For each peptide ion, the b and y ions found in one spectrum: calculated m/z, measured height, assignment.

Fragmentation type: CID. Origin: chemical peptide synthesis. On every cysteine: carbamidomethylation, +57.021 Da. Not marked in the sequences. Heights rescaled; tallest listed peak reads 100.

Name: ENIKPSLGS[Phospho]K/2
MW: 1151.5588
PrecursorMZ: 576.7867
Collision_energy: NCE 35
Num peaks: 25
244.093 19 b2
286.128 3 y5^2+
291.666 3 b5^2+
314.111 5 y2
334.654 5 y6^2+
335.182 4 b6^2+
357.177 18 b3
371.133 11 y3
391.724 12 b7^2+
398.702 26 y7^2+
420.235 4 b8^2+
455.244 27 y8^2+
484.217 61 y4
485.272 21 b4
503.734 18 b9^2+
512.265 16 y9^2+
571.249 3 y5
668.302 3 y6
669.357 100 b6
782.441 34 b7
796.396 54 y7
839.462 33 b8
909.481 21 y8
1006.461 33 b9
1023.523 8 y9

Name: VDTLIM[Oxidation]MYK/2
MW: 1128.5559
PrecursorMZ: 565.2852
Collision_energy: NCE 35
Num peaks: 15
215.103 24 b2
310.176 16 y2
316.150 16 b3
429.234 16 b4
441.217 16 y3
458.238 28 y7^2+
542.318 24 b5
588.252 48 y4
689.354 8 b6
701.336 100 y5
814.420 32 y6
820.394 12 b7
915.468 88 y7
983.458 24 b8
1030.495 12 y8

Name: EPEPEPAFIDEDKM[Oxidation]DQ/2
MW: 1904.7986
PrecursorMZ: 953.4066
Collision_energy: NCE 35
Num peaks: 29
356.145 4 b3
409.139 1 y3
453.198 2 b4
537.234 5 y4
582.241 2 b5
652.261 6 y5
662.790 10 y11^2+
679.293 2 b6
727.311 5 y12^2+
749.341 27 b13^2+
750.330 12 b7
775.838 39 y13^2+
781.303 14 y6
822.859 14 b14^2+
840.359 9 y14^2+
880.372 100 b15^2+
888.885 18 y15^2+
896.330 33 y7
897.399 9 b8
1009.414 19 y8
1010.483 10 b9
1125.510 2 b10
1156.483 17 y9
1227.520 2 y10
1324.573 34 y11
1369.579 1 b12
1550.668 5 y13
1644.710 2 b14
1759.737 1 b15

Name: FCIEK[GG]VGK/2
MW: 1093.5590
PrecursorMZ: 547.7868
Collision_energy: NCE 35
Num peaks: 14
204.134 11 y2
303.203 13 y3
308.106 46 b2
394.237 1 y6^2+
421.190 10 b3
446.223 1 b6^2+
474.253 18 y7^2+
474.734 6 b7^2+
674.383 54 y5
787.467 100 y6
792.371 10 b5
891.439 21 b6
947.498 5 y7
948.461 13 b7

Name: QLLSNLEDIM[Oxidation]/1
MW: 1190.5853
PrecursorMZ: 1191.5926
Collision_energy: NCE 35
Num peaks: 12
355.234 2 b3
523.207 8 y4
556.309 3 b5
636.291 11 y5
669.393 4 b6
750.334 3 y6
798.436 16 b7
837.366 11 y7
913.463 35 b8
950.450 16 y8
1026.547 100 b9
1063.534 4 y9

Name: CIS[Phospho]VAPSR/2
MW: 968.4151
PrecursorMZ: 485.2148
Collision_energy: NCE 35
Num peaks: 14
175.119 5 y1
262.151 2 y2
274.122 47 b2
348.657 2 y6^2+
359.204 94 y3
405.199 4 y7^2+
430.241 100 y4
441.120 18 b3
529.309 29 y5
540.189 6 b4
611.226 25 b5
696.308 90 y6
708.279 1 b6
795.311 1 b7

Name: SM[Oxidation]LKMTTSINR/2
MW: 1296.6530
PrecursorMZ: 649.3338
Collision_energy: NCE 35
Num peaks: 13
235.075 14 b2
348.159 14 b3
402.246 5 y3
476.254 23 b4
489.278 14 y4
532.300 23 y9^2+
590.326 18 y5
605.818 9 y10^2+
607.294 14 b5
691.373 50 y6
822.414 100 y7
950.509 27 y8
1063.593 18 y9

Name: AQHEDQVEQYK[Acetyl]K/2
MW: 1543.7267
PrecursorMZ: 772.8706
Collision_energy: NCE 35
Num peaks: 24
317.218 10 y2
337.162 8 b3
404.683 2 b7^2+
466.204 6 b4
469.204 3 b8^2+
480.282 11 y3
540.272 3 y8^2+
581.231 4 b5
604.793 6 y9^2+
608.340 11 y4
673.323 100 y10^2+
699.818 3 b11^2+
709.290 31 b6
737.383 30 y5
808.358 10 b7
836.451 3 y6
937.401 13 b8
964.510 12 y7
1065.460 5 b9
1079.537 15 y8
1208.579 11 y9
1228.523 5 b10
1345.638 4 y10
1398.628 6 b11

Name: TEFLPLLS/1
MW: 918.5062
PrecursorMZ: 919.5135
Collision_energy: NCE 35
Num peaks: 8
378.166 3 b3
429.271 58 y4
491.250 4 b4
542.355 5 y5
588.303 2 b5
689.423 4 y6
701.387 25 b6
814.471 100 b7

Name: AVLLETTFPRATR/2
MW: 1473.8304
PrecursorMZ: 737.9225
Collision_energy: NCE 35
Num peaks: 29
276.167 4 y2
284.197 39 b3
347.204 19 y3
374.217 5 y6^2+
397.281 10 b4
424.741 10 y7^2+
475.264 100 y8^2+
503.305 3 y4
526.324 8 b5
539.786 13 y9^2+
564.824 4 b10^2+
596.328 29 y10^2+
600.358 41 y5
627.371 9 b6
650.867 2 b12^2+
652.870 61 y11^2+
702.404 10 y12^2+
728.419 89 b7
747.426 14 y6
848.474 22 y7
875.487 2 b8
949.521 36 y8
972.540 1 b9
1078.564 20 y9
1128.641 17 b10
1191.648 9 y10
1199.678 5 b11
1300.726 47 b12
1304.732 5 y11